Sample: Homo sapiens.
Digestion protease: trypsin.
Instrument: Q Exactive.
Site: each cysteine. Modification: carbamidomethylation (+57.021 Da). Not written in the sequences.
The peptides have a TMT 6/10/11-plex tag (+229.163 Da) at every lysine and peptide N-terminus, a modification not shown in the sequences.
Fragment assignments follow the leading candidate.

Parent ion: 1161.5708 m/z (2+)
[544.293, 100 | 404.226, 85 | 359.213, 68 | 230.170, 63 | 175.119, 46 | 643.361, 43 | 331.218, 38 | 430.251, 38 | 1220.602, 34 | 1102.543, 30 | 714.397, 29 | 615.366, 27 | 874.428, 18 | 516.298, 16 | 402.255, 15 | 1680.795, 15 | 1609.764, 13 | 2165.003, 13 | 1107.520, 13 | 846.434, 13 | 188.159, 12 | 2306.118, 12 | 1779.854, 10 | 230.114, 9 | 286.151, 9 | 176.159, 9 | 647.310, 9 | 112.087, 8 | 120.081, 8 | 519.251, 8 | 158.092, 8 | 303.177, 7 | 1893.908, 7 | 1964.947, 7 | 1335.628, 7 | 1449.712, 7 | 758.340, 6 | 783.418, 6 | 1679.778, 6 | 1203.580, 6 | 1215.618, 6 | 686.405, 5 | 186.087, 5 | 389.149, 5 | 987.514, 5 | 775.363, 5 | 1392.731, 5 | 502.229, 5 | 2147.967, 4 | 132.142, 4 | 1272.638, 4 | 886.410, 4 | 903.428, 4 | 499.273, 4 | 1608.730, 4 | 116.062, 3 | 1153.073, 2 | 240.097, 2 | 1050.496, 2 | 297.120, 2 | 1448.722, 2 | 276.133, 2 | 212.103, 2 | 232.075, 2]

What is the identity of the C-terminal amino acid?
R, that is, arginine.

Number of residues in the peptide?
Length: 19 residues.

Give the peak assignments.
175.119 [y1 +R], 303.177 [y2 +Q], 404.226 [y3 +T], 519.251 [y4 +D], 647.310 [y6 +GA], 775.363 [y7 +Q], 903.428 [y8 +Q], 1050.496 [y9 +F], 1107.520 [y10 +G], 1220.602 [y11 +L], 1335.628 [y12 +D], 1448.722 [y13 +L], 1608.730 [y14 +C], 1679.778 [y15 +A], 359.213 [b1 +E], 430.251 [b2 +A], 544.293 [b3 +N], 643.361 [b4 +V], 714.397 [b5 +A], 874.428 [b6 +C], 987.514 [b7 +L], 1102.543 [b8 +D], 1215.618 [b9 +L], 1272.638 [b10 +G], 158.092 [y1-17], 286.151 [y2-17], 502.229 [y4-17], 758.340 [y7-17], 1203.580 [y11-17], 331.218 [a1], 402.255 [a2], 516.298 [a3], 615.366 [a4], 686.405 [a5], 846.434 [a6], 186.087 [int. AN], 212.103 [int. TQ-18], 230.114 [int. TQ], 232.075 [int. AC], 276.133 [int. FQ], 389.149 [int. CLD], 112.087 [imm R-17], 120.081 [imm F], 230.170 [tag ion]

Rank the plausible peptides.
EANVACLDLGFQQGADTQR
P(correct): 99%

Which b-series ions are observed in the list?
b1, b2, b3, b4, b5, b6, b7, b8, b9 and b10.

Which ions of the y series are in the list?
y1, y2, y3, y4, y6, y7, y8, y9, y10, y11, y12, y13, y14 and y15.

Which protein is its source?
Complement factor I (CFI, P05156), residues 149 to 167.